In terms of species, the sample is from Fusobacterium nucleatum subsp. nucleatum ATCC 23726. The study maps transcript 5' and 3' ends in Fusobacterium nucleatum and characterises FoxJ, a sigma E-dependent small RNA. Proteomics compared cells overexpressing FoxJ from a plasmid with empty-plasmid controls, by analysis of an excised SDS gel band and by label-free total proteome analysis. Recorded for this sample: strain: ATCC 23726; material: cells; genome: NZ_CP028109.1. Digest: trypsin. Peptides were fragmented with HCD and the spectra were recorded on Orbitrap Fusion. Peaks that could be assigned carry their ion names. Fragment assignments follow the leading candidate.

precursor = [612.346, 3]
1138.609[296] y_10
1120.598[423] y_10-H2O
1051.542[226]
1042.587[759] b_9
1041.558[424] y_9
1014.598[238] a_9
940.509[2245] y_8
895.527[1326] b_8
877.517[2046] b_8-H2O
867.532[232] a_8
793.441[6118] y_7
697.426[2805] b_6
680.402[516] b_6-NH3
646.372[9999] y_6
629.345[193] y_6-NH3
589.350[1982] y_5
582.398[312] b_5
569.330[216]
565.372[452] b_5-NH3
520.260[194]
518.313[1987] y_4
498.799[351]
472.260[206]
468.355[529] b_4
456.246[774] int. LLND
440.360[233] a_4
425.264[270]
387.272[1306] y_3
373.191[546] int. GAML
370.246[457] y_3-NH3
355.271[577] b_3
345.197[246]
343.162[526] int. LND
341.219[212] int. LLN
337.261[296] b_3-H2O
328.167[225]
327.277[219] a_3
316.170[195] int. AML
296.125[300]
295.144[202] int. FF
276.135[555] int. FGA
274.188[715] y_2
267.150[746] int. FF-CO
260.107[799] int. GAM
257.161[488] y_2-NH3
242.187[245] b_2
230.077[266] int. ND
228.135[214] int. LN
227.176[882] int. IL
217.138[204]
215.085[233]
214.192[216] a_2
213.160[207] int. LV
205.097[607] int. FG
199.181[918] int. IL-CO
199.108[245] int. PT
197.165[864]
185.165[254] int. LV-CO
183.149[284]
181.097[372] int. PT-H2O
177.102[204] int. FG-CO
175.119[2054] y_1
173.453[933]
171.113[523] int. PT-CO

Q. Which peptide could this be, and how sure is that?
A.
  KILLNDPTFFGAMLVR: 0.99

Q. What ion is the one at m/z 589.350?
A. That's y_5 at m/z 589.350, in other words the last 5 residues (AMLVR), charge 1+.

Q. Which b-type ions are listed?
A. b2, b3, b4, b5, b6, b8 and b9.